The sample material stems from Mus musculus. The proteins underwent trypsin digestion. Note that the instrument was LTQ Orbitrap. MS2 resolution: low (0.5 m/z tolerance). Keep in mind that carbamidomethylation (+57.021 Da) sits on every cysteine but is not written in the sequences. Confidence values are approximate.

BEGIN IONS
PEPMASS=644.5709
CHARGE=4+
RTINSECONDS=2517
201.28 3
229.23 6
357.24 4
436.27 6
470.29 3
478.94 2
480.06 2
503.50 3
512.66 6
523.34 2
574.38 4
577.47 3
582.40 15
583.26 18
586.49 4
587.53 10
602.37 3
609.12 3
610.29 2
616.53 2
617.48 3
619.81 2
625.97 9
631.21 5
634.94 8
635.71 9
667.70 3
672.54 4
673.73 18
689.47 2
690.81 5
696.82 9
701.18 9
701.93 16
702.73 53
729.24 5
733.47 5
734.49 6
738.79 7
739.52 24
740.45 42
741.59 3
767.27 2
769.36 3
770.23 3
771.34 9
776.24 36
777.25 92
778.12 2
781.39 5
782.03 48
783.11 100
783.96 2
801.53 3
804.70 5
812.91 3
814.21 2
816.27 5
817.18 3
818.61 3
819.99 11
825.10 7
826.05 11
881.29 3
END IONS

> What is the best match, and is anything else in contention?
1. VEQLSSGLEHDNLEAHSPEQPPR(+6.02) (confident)

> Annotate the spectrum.
690.81 [y12^2] | 625.97 [y16^3] | 673.73 [y18^3] | 740.45 [y20^3] | 783.11 [y21^3] | 826.05 [y22^3] | 229.23 [b2] | 470.29 [b4] | 701.18 [b7] | 776.24 [b14^2] | 587.53 [b16^3] | 739.52 [y13-H2O^2] | 696.82 [y19-H2O^3] | 702.73 [y19^3 or b13-H2O^2]

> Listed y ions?
y12, y16, y18, y20, y21 and y22.